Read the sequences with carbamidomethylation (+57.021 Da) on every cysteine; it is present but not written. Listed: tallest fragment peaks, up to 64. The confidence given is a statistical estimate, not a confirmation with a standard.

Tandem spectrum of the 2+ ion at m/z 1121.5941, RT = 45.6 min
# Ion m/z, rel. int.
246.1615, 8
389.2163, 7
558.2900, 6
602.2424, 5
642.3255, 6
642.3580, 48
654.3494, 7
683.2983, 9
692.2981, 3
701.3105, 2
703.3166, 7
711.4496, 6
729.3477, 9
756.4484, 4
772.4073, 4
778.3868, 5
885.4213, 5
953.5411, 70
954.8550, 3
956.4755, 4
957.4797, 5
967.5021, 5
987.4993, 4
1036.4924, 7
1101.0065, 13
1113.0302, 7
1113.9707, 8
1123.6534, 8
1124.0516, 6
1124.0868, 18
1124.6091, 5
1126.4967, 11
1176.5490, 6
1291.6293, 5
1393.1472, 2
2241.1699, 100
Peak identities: 642.3580 y6 | 953.5411 y9 | 1123.6534 y11 | 701.3105 b8 | 885.4213 b10 | 956.4755 b11 | 1176.5490 b13 | 683.2983 b8-H2O | 957.4797 b11 isotope
Call: GGLSGVDDLAAYGIPTIPEAVAR
Assignment confidence: 0.90
Elemental formula: C99H160N26O33
Theoretical neutral mass: 2241.1641 Da
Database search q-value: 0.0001
Protein's organism: Caulobacter vibrioides
Observed mass: 2241.174 Da
Order not fixed by the main ion series: G1-D8, L9-A10, P15-I17, P18-R23

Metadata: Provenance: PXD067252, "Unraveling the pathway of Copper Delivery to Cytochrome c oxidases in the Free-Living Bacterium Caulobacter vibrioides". Sample organism: Caulobacter vibrioides NA1000. Conditions of this sample: strain: NA1000; material: whole cells. The peptides result from digestion with trypsin. The instrument in this experiment was timsTOF Pro.